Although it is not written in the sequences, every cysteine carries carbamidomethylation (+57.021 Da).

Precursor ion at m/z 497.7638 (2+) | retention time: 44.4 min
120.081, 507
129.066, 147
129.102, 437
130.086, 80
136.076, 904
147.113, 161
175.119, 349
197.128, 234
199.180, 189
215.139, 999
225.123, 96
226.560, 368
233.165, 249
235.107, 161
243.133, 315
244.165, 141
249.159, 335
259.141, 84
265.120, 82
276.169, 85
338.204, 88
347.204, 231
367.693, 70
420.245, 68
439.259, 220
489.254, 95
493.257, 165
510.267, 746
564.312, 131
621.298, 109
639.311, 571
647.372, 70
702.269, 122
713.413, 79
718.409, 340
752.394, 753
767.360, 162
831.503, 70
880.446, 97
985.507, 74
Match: EILEYATR - 99%
Modifications: none; Calculated mass: 993.5131 Da; Error: -0.1 ppm; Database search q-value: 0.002; From protein: AAA family ATPase (CBS1_05155, A0ABX5QRX4); Organism: Fervidobacterium changbaicum; Order taken from the database: E1-I2
Assigned peaks:
120.081, 507 = ?
129.066, 147 = ?
129.102, 437 = ?
130.086, 80 = ?
136.076, 904 = Imm-Y
147.113, 161 = ?
175.119, 349 = y1
197.128, 234 = ?
199.180, 189 = ?
215.139, 999 = a2
225.123, 96 = b2-H2O
226.560, 368 = ?
233.165, 249 = ?
235.107, 161 = internal YA
243.133, 315 = b2
244.165, 141 = ?
249.159, 335 = ?
259.141, 84 = y2-NH3
265.120, 82 = ?
276.169, 85 = y2
338.204, 88 = b3-H2O
347.204, 231 = y3
367.693, 70 = y6-H2O^2
420.245, 68 = ?
439.259, 220 = ?
489.254, 95 = p-NH3^2
493.257, 165 = ?
510.267, 746 = y4
564.312, 131 = ?
621.298, 109 = y5-H2O
639.311, 571 = y5
647.372, 70 = ?
702.269, 122 = ?
713.413, 79 = ?
718.409, 340 = ?
752.394, 753 = y6
767.360, 162 = ?
831.503, 70 = ?
880.446, 97 = ?
985.507, 74 = ?

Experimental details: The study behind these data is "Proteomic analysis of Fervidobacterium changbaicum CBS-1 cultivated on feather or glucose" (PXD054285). Sample origin: Fervidobacterium changbaicum. The sample: strain: CBS-1; genome: CP026721. The digestion used trypsin. Source instrument: Orbitrap Exploris 480.